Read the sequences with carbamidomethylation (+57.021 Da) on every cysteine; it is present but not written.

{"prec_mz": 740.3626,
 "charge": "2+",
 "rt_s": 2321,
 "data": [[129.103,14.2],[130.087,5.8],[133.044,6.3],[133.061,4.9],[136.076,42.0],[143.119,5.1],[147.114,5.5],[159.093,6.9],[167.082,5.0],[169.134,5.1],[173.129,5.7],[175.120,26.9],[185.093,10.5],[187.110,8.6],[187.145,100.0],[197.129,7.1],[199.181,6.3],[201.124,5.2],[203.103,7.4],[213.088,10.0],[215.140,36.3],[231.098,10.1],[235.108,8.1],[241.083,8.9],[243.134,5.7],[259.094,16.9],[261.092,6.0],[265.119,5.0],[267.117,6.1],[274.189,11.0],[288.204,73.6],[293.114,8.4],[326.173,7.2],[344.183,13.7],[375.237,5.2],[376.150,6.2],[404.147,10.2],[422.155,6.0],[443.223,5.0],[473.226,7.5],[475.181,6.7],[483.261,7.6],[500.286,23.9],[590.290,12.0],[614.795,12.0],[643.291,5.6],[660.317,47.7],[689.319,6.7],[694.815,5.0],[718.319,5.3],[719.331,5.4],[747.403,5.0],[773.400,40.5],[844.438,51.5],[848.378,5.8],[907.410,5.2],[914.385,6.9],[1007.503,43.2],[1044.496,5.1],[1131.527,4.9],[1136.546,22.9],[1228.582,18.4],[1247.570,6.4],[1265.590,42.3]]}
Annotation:
- 175.12: y1 +R
- 288.20: y2 +L
- 500.29: y4 +PD
- 660.32: y5 +C
- 773.40: y6 +I
- 844.44: y7 +A
- 1007.50: y8 +Y
- 1136.55: y9 +E
- 1265.59: y10 +E
- 215.14: b2 +TI
- 344.18: b3 +E
- 473.23: b4 +E
- 483.26: y4-17
- 643.29: y5-17
- 1247.57: y10-18
- 197.13: b2-18
- 326.17: b3-18
- 689.32: b6-18
- 187.15: a2
- 185.09: internal PD-28
- 213.09: internal PD
- 231.10: internal EE-28
- 235.11: internal YA
- 241.08: internal EE-18
- 243.13: internal IE
- 259.09: internal EE
- 265.12: internal EY-28
- 293.11: internal EY
- 404.15: internal EEY-18
- 422.16: internal EEY
- 133.04: immonium C(cam)
- 136.08: immonium Y
Best match: TIEEYAICPDLR
Confidence: confident, 99%
Other candidates: nothing close
Modified residues: only the fixed ones; Error: +2.1 ppm; Protein's organism: Homo sapiens; Order taken from the database: T1-I2, P9-D10

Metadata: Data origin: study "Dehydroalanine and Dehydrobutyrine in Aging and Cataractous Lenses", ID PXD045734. Species: Homo sapiens. Sample details: material: lens fiber cells; extract: urea-insoluble fraction; lens region: inner nucleus. Digestion of the proteins employed trypsin. Recorded with HCD fragmentation (instrument: Q Exactive).